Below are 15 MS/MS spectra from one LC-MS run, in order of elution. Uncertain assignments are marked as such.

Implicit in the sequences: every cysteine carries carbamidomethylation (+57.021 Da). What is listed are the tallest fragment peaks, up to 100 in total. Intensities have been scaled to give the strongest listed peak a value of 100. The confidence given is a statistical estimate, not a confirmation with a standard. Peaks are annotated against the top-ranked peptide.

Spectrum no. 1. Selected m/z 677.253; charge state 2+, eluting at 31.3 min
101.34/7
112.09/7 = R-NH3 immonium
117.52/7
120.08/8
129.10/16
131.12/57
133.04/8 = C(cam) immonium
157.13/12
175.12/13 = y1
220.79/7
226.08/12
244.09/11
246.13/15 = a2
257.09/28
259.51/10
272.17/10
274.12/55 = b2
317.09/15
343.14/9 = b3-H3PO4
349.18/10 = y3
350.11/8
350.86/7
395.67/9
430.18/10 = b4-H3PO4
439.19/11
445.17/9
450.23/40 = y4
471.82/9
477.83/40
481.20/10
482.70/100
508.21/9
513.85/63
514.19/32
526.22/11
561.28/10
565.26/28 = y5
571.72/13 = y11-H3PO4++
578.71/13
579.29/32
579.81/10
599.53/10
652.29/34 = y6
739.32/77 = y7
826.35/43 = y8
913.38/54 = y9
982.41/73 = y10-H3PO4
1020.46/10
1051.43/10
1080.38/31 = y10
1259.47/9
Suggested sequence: LCS(+79.97)SSSSDTSSR
How sure: near certain, 98%
Alternative assignments: nothing close
Chemical formula: C46H81N16O27PS
Neutral mass: 1352.491 Da

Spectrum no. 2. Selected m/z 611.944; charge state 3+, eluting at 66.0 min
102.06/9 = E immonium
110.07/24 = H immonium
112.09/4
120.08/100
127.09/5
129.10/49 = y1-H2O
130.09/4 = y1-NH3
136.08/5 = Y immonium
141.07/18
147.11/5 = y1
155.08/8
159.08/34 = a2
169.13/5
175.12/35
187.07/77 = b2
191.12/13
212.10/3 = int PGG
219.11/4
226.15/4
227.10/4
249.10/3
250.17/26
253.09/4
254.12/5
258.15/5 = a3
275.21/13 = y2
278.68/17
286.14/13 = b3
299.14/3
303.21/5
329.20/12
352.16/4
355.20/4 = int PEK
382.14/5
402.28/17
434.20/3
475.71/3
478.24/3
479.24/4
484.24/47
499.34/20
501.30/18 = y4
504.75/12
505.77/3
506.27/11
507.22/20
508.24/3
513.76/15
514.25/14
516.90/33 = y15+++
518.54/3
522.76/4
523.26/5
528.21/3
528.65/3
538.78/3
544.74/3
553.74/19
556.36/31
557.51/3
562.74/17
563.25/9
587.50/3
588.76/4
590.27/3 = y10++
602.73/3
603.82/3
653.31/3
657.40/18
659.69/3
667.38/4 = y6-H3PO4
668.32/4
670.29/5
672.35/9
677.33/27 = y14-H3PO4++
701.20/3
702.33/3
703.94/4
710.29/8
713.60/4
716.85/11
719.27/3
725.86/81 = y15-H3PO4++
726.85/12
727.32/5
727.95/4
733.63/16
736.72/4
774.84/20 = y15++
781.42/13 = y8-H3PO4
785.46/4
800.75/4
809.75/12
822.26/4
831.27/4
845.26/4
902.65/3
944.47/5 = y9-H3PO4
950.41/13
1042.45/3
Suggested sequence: GEVPGGSAHYGGPS(+79.97)PEKK
How sure: near certain, 99%
Alternative assignments: nothing close
Chemical formula: C76H117N22O29P
Neutral mass: 1832.810 Da

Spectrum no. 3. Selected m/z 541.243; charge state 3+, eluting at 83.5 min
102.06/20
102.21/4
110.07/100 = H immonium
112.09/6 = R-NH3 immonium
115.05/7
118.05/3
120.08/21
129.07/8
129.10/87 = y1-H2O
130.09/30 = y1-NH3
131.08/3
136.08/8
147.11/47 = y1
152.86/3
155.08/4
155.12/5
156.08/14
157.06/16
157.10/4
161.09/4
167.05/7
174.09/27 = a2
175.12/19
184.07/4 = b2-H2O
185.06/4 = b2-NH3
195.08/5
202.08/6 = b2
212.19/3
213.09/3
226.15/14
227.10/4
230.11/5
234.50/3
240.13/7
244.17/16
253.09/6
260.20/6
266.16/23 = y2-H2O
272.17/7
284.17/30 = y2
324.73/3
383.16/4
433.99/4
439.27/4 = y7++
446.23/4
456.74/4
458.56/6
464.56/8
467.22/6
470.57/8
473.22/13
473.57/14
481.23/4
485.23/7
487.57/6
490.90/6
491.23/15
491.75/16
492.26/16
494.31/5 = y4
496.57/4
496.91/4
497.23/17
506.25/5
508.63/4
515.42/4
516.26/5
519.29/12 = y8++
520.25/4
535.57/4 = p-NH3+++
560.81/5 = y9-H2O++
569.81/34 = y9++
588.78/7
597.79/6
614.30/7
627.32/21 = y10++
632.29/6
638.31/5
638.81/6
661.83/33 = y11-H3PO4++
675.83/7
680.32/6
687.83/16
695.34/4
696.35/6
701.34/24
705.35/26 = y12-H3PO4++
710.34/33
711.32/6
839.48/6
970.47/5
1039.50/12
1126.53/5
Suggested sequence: NSS(+79.97)DTCLRNPLHK
How sure: near certain, 98%
Alternative assignments: nothing close
Chemical formula: C62H105N22O25PS
Neutral mass: 1620.707 Da

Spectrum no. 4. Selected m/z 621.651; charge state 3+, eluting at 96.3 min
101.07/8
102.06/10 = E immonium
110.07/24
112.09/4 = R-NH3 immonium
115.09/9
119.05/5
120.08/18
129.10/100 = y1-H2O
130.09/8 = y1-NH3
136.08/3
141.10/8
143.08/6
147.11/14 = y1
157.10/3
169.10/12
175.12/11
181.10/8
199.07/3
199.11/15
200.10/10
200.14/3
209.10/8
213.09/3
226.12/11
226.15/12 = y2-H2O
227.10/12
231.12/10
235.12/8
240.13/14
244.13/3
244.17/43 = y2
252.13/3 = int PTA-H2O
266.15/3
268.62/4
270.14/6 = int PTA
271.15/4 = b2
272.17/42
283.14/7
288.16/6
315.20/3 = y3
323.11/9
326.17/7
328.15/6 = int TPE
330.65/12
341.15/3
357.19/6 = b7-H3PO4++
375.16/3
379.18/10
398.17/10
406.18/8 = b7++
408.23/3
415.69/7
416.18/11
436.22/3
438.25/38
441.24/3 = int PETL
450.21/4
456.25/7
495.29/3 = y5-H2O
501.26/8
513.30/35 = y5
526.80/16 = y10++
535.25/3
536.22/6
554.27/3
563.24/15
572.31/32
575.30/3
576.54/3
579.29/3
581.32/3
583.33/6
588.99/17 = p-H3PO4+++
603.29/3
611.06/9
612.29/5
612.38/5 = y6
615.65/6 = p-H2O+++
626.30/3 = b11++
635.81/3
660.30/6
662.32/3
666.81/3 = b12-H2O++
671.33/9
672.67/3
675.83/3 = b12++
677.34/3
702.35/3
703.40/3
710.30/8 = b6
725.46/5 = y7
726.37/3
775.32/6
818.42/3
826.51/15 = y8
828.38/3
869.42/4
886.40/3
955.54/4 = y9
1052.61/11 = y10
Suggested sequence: NRSS(+79.97)GKTPETLVPTAPK
How sure: toss-up, 45%
Alternative assignments: NRS(+79.97)SGKTPETLVPTAPK (long shot, 35%); NRSSGKT(+79.97)PETLVPTAPK (long shot, 15%)
Localization is not certain.
Neutral mass: 1861.931 Da

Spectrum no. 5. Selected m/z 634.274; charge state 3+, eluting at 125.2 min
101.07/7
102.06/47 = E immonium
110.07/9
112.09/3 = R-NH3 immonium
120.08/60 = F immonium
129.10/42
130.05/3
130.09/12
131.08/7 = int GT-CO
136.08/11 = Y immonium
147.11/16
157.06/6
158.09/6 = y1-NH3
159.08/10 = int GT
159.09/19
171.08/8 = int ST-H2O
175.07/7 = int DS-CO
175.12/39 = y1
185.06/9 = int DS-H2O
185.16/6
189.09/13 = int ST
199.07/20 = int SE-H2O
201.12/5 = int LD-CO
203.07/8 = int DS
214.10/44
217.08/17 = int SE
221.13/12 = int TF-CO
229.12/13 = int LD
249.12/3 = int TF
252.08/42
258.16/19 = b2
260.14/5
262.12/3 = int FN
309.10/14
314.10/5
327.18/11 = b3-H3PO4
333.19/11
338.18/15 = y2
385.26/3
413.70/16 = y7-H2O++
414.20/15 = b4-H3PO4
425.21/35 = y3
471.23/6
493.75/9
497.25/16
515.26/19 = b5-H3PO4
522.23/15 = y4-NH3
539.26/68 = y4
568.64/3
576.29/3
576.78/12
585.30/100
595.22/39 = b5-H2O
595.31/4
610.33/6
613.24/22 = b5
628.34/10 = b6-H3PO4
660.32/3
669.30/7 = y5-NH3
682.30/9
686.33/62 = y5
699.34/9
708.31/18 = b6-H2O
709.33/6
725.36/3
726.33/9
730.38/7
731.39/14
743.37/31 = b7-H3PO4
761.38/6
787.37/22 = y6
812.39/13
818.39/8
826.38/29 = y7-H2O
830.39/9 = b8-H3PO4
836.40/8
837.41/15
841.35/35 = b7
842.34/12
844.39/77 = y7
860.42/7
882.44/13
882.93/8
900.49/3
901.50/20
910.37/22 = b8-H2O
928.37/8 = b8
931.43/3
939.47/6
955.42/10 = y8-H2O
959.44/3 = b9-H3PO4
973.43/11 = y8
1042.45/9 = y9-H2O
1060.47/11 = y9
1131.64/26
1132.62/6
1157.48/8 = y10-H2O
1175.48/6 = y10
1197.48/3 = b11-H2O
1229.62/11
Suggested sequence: RTS(+79.97)STLDSEGTFNSYR
How sure: likely, 80%
Alternative assignments: RTSS(+79.97)TLDSEGTFNSYR (long shot, 15%)
Localization is not certain.
Neutral mass: 1899.800 Da

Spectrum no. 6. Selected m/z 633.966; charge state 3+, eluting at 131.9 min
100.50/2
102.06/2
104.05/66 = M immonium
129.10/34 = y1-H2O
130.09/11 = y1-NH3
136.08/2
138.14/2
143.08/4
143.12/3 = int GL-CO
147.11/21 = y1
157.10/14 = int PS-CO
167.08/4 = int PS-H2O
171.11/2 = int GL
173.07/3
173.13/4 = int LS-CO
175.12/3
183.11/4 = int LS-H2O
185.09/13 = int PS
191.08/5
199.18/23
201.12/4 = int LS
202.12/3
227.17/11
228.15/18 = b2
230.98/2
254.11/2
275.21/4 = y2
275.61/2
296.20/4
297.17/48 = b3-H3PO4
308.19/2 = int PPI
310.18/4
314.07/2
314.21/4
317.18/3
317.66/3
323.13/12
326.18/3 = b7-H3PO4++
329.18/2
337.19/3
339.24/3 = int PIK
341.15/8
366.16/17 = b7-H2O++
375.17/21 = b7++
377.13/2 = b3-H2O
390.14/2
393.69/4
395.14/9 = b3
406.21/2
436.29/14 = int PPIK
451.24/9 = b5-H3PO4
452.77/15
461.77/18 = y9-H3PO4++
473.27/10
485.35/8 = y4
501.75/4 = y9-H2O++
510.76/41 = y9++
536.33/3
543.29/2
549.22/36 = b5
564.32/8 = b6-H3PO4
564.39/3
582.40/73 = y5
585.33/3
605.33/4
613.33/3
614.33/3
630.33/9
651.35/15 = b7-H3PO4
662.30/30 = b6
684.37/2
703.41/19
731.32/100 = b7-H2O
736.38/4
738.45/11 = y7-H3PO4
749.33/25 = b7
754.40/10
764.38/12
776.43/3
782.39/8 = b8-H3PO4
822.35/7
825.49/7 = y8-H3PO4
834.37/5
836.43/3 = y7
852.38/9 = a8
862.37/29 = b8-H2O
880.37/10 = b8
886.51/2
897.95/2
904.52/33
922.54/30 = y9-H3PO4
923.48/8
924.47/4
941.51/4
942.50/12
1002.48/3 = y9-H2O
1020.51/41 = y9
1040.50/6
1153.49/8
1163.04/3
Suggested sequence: RAS(+79.97)PGLSMPSSS(+79.97)PPIKK
How sure: likely, 80%
Alternative assignments: RAS(+79.97)PGLSMPSS(+79.97)SPPIKK (long shot, 15%)
Localization is not certain.
Neutral mass: 1898.876 Da

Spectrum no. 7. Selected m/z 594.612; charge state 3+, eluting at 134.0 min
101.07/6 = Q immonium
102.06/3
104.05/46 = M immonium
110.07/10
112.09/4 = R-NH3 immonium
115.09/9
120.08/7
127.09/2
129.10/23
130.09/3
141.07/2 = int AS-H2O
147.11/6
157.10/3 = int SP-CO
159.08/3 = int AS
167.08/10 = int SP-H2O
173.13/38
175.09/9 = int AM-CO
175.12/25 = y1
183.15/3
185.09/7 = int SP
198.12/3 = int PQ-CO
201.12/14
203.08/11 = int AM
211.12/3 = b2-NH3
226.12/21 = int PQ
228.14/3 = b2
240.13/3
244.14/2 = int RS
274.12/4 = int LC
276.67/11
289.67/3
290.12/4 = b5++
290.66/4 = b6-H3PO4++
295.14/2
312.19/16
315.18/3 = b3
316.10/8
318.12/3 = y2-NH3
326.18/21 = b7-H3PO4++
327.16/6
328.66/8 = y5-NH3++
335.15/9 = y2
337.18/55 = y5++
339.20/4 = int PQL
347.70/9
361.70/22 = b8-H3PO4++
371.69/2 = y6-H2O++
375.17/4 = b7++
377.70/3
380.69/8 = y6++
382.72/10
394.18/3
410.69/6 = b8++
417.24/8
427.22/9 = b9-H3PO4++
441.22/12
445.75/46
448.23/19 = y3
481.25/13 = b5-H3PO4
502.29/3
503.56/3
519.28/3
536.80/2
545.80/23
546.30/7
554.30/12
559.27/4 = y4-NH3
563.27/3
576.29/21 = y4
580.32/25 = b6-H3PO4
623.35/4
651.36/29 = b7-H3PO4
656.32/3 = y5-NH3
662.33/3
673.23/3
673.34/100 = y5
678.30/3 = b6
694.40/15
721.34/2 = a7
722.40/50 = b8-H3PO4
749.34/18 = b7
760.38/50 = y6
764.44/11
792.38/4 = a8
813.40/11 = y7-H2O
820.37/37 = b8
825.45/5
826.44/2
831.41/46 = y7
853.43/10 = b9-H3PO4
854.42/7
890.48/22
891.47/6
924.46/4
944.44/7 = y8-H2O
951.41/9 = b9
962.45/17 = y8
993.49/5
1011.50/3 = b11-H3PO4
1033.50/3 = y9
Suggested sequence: ARSPS(+79.97)VAAMASPQLCR
How sure: likely, 75%
Alternative assignments: ARS(+79.97)PSVAAMASPQLCR (long shot, 25%)
Localization is not certain.
Neutral mass: 1780.814 Da

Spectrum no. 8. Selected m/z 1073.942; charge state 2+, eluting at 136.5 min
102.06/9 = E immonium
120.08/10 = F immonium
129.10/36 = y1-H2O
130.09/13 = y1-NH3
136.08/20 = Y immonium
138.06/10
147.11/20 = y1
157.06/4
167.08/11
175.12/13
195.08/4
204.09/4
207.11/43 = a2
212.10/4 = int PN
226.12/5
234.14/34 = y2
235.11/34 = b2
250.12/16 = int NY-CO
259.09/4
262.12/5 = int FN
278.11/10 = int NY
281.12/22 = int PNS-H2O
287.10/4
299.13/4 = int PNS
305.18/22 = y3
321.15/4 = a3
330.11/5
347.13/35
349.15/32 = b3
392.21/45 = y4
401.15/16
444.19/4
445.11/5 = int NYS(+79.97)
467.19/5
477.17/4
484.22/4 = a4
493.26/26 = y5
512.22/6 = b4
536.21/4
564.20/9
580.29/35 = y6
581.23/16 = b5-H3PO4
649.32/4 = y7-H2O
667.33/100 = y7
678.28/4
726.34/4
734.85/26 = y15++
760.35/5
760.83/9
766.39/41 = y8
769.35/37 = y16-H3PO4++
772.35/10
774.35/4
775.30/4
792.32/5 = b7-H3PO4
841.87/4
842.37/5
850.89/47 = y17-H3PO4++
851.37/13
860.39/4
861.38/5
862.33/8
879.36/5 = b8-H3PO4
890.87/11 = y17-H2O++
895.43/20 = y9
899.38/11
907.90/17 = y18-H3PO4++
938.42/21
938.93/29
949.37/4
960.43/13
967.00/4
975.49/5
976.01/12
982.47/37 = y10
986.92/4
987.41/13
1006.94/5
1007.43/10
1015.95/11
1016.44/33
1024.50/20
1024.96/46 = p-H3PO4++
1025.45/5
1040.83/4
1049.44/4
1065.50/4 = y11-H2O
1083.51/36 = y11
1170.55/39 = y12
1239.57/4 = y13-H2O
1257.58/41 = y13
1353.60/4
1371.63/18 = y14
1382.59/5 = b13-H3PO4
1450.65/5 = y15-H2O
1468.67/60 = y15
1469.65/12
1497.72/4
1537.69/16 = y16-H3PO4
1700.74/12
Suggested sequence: SFNYS(+79.97)PNSSTSEVSSTSASK
How sure: near certain, 99%
Alternative assignments: nothing close
Chemical formula: C85H132N23O40P
Neutral mass: 2145.869 Da

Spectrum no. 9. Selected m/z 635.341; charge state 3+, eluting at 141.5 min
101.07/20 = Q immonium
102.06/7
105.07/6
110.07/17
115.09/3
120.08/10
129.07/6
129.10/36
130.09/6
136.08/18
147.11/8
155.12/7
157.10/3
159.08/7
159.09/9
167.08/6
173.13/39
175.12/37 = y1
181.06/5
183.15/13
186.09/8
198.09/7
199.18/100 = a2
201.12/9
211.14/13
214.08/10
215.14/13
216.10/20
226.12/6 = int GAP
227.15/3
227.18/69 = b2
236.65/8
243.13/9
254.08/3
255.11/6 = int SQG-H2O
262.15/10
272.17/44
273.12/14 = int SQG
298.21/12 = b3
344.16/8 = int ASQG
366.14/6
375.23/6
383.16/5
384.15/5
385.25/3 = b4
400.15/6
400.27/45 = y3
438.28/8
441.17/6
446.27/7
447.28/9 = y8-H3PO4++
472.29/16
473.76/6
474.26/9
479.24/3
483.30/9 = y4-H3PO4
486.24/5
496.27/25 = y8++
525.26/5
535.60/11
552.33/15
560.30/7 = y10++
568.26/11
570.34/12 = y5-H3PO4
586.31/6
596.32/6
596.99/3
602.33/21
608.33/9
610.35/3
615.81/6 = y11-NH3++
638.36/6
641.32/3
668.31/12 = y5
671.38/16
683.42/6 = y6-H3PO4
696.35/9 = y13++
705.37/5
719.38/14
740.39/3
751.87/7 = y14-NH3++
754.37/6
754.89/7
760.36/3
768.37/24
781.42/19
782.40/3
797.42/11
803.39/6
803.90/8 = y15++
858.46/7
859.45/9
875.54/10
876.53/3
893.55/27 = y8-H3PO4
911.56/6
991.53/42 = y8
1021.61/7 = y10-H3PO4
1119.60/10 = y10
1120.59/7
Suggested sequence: LLASQGSQGAPLLST(+79.97)PKR
How sure: very likely, 90%
Alternative assignments: LLASQGSQGAPLLS(+79.97)TPKR (long shot, 10%)
Localization is not certain.
Chemical formula: C79H139N24O28P
Neutral mass: 1903.001 Da

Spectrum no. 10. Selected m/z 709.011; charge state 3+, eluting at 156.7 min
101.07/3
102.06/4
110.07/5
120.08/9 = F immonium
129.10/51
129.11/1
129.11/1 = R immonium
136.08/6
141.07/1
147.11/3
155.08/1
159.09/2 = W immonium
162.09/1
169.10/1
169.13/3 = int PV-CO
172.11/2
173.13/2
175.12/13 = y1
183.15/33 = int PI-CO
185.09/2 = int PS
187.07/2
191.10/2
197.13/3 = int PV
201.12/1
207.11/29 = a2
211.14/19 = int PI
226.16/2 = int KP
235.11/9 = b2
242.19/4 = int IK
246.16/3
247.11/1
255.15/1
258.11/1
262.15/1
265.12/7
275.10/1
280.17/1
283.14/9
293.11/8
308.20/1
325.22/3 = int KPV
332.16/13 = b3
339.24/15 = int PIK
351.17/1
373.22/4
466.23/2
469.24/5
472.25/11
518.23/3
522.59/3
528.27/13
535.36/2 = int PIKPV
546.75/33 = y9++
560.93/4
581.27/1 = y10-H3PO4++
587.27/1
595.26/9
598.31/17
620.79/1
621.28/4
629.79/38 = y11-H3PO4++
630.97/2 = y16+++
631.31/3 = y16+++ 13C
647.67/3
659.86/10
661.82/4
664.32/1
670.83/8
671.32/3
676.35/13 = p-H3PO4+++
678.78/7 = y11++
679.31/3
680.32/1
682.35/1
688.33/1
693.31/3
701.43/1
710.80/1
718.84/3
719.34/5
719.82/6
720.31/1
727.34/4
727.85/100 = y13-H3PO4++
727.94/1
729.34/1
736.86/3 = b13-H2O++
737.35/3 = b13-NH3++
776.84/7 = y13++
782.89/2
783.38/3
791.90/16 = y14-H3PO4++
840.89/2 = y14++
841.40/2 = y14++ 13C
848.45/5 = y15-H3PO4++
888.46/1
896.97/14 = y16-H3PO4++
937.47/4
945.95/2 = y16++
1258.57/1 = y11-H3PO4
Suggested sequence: SFPIKPVPS(+79.97)PSWSGSCRR
How sure: very likely, 85%
Alternative assignments: something unlisted (long shot, 15%)
Chemical formula: C91H142N27O28PS
Neutral mass: 2124.011 Da

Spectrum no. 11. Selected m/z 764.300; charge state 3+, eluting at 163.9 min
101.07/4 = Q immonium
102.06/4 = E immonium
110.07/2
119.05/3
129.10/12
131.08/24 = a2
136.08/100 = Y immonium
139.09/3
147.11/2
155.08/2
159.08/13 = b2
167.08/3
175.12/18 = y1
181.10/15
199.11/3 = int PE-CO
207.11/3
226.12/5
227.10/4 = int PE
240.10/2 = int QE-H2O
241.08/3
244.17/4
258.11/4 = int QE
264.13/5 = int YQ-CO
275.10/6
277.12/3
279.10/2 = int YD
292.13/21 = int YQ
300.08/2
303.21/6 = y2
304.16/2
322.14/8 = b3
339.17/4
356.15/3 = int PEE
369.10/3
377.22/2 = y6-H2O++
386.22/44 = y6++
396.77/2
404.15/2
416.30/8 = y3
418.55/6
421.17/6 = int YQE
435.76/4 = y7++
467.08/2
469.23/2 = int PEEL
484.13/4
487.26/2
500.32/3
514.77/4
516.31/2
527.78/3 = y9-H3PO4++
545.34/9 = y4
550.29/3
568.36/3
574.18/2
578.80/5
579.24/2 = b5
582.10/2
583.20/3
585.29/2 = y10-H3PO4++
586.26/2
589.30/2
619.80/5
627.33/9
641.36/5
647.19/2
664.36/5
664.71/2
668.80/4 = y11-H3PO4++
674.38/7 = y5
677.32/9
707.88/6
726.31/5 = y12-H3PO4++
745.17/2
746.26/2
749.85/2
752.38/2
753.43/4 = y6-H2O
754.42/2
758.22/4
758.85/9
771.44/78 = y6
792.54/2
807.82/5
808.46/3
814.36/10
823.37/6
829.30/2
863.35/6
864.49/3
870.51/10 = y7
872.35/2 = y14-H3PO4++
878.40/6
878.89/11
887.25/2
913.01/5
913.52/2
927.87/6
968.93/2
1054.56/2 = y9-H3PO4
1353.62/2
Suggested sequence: SAYQEYDS(+79.97)DS(+79.97)DVPEELKR
How sure: near certain, 99%
Alternative assignments: nothing close
Chemical formula: C90H137N23O43P2
Neutral mass: 2289.878 Da

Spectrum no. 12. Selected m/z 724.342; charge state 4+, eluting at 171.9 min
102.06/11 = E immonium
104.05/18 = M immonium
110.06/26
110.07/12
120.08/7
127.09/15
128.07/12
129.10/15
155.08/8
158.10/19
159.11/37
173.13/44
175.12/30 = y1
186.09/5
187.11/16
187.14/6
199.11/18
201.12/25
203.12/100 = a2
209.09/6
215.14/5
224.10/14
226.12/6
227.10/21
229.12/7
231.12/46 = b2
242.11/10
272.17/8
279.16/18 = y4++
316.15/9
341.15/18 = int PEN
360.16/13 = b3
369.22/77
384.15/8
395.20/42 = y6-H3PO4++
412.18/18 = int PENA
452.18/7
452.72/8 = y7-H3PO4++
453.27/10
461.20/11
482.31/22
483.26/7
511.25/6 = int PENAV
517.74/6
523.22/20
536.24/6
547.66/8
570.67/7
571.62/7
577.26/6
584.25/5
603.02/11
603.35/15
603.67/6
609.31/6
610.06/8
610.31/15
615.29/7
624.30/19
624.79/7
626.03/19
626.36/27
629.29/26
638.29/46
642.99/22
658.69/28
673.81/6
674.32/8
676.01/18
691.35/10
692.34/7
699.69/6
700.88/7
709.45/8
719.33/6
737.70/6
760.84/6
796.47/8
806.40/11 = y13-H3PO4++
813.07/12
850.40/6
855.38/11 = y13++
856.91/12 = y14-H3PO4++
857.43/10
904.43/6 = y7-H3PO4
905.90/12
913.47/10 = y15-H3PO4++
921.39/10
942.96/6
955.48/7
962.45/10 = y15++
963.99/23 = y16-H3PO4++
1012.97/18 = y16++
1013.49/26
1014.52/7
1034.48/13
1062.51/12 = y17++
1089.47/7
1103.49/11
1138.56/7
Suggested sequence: MVEPENAVTITPLRPEDDYS(+79.97)PRER
How sure: near certain, 99%
Alternative assignments: nothing close
Chemical formula: C120H193N34O45PS
Neutral mass: 2893.339 Da

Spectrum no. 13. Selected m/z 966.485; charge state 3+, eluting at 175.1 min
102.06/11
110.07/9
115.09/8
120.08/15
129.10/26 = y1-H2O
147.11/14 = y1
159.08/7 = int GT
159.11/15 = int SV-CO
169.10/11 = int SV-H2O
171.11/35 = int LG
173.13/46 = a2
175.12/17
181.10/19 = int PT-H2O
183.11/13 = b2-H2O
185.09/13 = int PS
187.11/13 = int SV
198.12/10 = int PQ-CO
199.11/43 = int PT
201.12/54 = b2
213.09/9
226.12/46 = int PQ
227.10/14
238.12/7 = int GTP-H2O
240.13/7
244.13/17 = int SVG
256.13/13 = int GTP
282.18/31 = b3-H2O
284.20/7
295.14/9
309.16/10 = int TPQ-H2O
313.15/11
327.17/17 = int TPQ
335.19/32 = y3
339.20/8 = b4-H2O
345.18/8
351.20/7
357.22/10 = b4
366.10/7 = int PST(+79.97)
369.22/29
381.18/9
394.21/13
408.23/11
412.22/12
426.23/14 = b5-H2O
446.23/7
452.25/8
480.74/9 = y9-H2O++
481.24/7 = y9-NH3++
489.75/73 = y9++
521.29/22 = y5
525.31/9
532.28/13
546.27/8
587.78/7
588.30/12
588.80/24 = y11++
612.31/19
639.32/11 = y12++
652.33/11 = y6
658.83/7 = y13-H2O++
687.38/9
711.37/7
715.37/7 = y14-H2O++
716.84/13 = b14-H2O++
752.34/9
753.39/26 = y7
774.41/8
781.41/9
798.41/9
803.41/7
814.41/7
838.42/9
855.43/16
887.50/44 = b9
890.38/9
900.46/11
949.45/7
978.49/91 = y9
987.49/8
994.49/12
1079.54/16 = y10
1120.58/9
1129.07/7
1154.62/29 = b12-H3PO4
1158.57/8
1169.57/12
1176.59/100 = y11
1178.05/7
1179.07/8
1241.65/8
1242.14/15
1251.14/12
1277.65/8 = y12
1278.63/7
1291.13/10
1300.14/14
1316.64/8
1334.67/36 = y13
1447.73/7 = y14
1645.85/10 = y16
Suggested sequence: LSVGSVTSRPST(+79.97)PTLGTPTPQTMSVSTK
How sure: likely, 65%
Alternative assignments: LSVGSVTSRPS(+79.97)TPTLGTPTPQTMSVSTK (long shot, 30%)
Localization is not certain.
Neutral mass: 2896.433 Da

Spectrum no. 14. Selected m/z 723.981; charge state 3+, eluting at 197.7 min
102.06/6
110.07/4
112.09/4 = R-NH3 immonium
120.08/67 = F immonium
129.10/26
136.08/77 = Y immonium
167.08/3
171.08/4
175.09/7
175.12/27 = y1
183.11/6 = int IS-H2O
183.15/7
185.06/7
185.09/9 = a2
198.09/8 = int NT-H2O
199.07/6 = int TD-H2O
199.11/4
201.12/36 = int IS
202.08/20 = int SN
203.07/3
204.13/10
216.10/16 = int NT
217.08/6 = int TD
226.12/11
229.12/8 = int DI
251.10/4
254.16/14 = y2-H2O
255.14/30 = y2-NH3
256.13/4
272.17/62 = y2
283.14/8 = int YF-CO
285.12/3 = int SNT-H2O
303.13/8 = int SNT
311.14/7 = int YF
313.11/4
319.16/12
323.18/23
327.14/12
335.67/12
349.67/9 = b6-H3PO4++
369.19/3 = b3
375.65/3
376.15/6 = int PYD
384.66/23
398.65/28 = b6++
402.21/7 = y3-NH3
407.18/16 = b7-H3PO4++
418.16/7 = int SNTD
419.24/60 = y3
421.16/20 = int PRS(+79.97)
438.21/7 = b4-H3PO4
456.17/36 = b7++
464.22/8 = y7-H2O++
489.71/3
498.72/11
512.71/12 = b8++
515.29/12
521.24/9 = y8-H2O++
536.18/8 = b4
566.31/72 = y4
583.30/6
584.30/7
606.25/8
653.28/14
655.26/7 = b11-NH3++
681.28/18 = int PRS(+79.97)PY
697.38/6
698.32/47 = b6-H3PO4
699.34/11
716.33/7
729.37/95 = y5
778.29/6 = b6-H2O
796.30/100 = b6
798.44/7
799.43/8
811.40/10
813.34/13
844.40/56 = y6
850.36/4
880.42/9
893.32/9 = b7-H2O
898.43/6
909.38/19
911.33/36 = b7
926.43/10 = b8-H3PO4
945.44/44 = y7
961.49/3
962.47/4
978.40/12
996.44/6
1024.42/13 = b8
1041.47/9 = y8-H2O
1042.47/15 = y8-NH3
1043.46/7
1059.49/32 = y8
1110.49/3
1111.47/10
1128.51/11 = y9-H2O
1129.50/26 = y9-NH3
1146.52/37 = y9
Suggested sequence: DPRS(+79.97)PYDISNTDYFFPR
How sure: near certain, 99%
Alternative assignments: nothing close
Chemical formula: C95H133N24O33P
Neutral mass: 2168.921 Da

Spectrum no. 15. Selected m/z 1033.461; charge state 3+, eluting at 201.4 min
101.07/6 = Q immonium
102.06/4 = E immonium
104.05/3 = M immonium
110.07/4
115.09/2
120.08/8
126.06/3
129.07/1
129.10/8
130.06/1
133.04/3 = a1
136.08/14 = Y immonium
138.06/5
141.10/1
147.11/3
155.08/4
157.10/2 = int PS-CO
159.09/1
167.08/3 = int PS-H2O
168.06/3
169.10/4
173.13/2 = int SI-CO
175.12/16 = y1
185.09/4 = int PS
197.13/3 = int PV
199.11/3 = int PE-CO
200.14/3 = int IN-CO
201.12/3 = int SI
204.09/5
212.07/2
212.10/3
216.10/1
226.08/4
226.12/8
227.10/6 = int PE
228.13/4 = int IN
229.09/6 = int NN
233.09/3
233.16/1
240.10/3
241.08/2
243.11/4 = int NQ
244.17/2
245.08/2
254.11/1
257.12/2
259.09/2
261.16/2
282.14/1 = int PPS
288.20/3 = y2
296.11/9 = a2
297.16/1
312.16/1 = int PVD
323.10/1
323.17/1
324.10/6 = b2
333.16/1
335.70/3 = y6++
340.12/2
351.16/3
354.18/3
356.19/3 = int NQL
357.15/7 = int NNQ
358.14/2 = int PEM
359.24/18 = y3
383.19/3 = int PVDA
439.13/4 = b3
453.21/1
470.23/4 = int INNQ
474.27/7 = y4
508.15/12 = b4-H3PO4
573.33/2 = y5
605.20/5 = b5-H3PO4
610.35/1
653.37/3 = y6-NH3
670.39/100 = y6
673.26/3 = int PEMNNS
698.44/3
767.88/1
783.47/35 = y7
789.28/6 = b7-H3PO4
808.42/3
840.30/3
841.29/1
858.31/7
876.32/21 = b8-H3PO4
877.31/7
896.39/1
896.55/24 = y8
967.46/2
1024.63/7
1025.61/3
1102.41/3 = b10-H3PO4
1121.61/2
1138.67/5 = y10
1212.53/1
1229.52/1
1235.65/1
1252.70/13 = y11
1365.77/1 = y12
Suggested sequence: CYDS(+79.97)PPSSPEMNNSSINNQLLPVDAIR
How sure: likely, 75%
Alternative assignments: CYDSPPSS(+79.97)PEMNNSSINNQLLPVDAIR (long shot, 5%); CYDSPPSSPEMNNS(+79.97)SINNQLLPVDAIR (long shot, 5%)
Localization is not certain.
Neutral mass: 3097.361 Da

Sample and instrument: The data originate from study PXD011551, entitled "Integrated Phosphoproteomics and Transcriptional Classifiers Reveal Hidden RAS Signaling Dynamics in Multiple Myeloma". The material is from Homo sapiens. Recorded for this sample: health: multiple myeloma; strain: MM.1S; extract: phosphopeptide enrichment (Fe3+-IMAC). Protease used: trypsin. Instrument: Q Exactive Plus (fragmentation by HCD).